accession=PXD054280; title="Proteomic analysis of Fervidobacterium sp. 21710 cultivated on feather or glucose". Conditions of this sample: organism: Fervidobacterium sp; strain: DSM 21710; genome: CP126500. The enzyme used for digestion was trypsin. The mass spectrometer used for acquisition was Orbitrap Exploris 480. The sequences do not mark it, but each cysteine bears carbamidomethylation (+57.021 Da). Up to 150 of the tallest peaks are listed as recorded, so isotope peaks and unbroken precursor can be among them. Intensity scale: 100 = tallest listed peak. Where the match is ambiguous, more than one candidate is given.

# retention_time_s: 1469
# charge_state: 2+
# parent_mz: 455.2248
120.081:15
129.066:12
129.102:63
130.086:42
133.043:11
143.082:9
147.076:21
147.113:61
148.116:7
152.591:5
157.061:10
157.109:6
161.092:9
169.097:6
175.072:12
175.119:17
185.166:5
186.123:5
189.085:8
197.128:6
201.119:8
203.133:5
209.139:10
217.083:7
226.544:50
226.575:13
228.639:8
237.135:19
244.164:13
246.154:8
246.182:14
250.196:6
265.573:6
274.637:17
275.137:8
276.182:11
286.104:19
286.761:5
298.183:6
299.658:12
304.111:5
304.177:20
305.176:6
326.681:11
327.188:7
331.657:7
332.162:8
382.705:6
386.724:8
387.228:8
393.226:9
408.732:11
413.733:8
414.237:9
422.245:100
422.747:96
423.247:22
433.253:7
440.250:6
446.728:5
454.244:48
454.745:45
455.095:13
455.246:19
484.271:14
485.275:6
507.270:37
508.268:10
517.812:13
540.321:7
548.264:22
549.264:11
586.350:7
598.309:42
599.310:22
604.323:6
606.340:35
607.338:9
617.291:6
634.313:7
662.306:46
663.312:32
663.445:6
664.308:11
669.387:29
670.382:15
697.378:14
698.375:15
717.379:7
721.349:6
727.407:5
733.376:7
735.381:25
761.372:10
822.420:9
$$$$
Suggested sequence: SSEVNFAR (almost certain, 99%)
Precursor mass error: -0.2 ppm
Intensity explained: 16%
Bonds covered: 7 of 7
Observed mass: 908.435 Da
Annotated peaks:
| m/z | ion |
|---|---|
| 120.081 | immonium F |
| 147.076 | a(2) |
| 157.061 | b(2)-H2O |
| 157.109 | y(1)-H2O |
| 175.072 | b(2) |
| 175.119 | y(1) |
| 246.154 | y(2) |
| 286.104 | b(3)-H2O |
| 304.111 | b(3) |
| 393.226 | y(3) |
| 507.270 | y(4) |
| 606.340 | y(5) |
| 607.338 | y(5) 13C |
| 717.379 | y(6)-H2O |
| 735.381 | y(6) |
| 822.420 | y(7) |